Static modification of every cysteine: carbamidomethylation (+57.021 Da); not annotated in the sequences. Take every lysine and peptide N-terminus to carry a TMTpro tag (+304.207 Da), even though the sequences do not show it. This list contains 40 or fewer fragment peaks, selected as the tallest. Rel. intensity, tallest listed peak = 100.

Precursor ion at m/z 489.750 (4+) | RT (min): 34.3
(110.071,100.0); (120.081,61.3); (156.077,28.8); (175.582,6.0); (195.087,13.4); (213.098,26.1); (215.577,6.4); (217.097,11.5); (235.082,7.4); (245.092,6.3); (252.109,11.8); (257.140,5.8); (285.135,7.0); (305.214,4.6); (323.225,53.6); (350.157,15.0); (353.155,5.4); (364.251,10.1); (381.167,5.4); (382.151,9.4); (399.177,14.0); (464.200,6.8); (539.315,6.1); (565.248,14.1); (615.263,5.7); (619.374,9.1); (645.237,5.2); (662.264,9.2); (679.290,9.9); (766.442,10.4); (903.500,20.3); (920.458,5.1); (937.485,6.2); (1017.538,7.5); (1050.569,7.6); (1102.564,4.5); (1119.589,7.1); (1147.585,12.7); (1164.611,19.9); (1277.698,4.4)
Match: FNHFSLNLNTNHGH (prob. 0.99)
Elemental formula: C81[13C]7H127N25[15N]2O24
Theoretical neutral mass: 1954.9723 Da
Explained intensity: 68%
Bond coverage: 9 of 13
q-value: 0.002
Protein: Glucose-6-phosphate isomerase (Gpi, Q6P6V0)
Residues: 37-50
Organism: Rattus norvegicus
Neutral mass: 1954.971 Da
Residues whose order the peaks leave open: F1-S5
Assignments: 110.071 imm(H), 120.081 imm(F), 156.077 y1, 175.582 y3^2+, 195.087 y2-H2O, 213.098 y2, 252.109 int(NH), 257.140 int(HF-CO), 285.135 int(HF), 305.214 cleaved tag, 350.157 y3, 353.155 int(TNH), 399.177 int(NHF), 464.200 y4, 565.248 y5, 662.264 y6-NH3, 679.290 y6, 920.458 b5-NH3, 937.485 b5, 1050.569 b6, 1147.585 b7-NH3, 1164.611 b7, 1277.698 b8

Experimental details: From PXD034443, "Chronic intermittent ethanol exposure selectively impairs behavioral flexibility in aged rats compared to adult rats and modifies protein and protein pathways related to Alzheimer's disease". The sample comes from Rattus norvegicus. Sample details: material: hippocampus; time: young adult (8 weeks old at start); tmt mix: ethanol gavage and water gavage rats; fraction: 13. Enzymatic digestion was performed using trypsin. Which instrument? Q Exactive HF.